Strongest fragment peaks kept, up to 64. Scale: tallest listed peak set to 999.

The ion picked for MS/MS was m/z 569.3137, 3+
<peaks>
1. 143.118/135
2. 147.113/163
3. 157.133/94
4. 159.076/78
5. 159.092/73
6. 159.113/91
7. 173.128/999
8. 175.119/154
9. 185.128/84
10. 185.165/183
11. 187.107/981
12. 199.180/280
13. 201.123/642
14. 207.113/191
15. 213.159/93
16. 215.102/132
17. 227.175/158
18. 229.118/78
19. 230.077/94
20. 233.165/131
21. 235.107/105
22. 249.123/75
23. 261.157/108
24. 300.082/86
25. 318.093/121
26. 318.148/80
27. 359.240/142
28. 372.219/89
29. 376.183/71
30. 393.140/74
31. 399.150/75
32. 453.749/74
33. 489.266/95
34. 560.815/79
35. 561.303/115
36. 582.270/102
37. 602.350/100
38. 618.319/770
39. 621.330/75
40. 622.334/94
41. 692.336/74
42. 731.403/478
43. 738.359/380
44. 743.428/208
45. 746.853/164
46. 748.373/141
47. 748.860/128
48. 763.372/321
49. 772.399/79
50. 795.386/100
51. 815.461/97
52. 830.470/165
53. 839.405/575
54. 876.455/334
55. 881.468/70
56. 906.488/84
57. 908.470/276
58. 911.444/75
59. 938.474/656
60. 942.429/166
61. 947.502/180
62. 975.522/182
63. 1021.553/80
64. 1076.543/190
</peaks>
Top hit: LHPDQTAIVIGSDIAR [moderate, 70%]; else LHPDQTALVIGSDIAR [very weak, 25%]
Observed mass: 1704.919 Da
Peak annotations (first sequence): 175.119 [y1+]; 359.240 [y3+]; 561.303 [y5+]; 618.319 [y6+]; 731.403 [y7+]; 830.470 [y8+]; 692.336 [b6+]; 763.372 [b7+]; 876.455 [b8+]; 975.522 [b9+]

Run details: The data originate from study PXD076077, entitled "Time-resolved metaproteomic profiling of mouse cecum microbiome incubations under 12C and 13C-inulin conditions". The proteins underwent trypsin digestion. How were the spectra acquired? On Orbitrap Fusion, using HCD.